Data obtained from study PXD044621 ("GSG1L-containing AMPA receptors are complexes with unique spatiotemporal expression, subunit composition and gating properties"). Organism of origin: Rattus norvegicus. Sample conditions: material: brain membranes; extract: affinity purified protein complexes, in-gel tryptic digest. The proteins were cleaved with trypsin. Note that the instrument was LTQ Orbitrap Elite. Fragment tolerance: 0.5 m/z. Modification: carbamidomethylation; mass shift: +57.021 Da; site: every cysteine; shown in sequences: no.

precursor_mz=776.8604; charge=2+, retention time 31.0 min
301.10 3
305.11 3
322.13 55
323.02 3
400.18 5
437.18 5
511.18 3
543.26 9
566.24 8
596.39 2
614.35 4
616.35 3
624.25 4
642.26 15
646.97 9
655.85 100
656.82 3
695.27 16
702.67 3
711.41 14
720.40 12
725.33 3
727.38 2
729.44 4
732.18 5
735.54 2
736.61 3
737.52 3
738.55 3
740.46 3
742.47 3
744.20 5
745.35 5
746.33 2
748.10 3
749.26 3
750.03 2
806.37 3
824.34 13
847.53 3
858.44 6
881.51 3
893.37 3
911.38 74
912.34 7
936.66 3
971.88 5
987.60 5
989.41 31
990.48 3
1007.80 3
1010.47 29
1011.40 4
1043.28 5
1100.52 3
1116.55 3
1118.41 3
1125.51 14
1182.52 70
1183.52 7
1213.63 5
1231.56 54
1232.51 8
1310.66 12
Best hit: IEKGDVSEEEDFR (0.99)
PTMs: none
Mass error: +0.6 ppm
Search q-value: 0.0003
Protein match: Germ cell-specific gene 1-like protein (Gsg1l, D3ZK93)
Position in protein: 268-280
Organism: Rattus norvegicus
Observed mass: 1551.706 Da
Assignments:
- y2-NH3, 305.11
- y2, 322.13
- a4, 400.18
- y3, 437.18
- b5, 543.26
- y4, 566.24
- a6, 614.35
- b6-H2O, 624.25
- b6, 642.26
- y11-H2O++, 646.97
- y11++, 655.85
- y5, 695.27
- b7-H2O, 711.41
- y12++, 720.40
- b7, 729.44
- y6-H2O, 806.37
- y6, 824.34
- b8, 858.44
- y7-H2O, 893.37
- y7, 911.38
- y7 iso1, 912.34
- b9, 987.60
- y8, 1010.47
- y8 iso1, 1011.40
- b10, 1116.55
- y9, 1125.51
- y10, 1182.52
- y10 iso1, 1183.52
- b11-H2O, 1213.63
- b11, 1231.56
- b11 iso1, 1232.51
- y11, 1310.66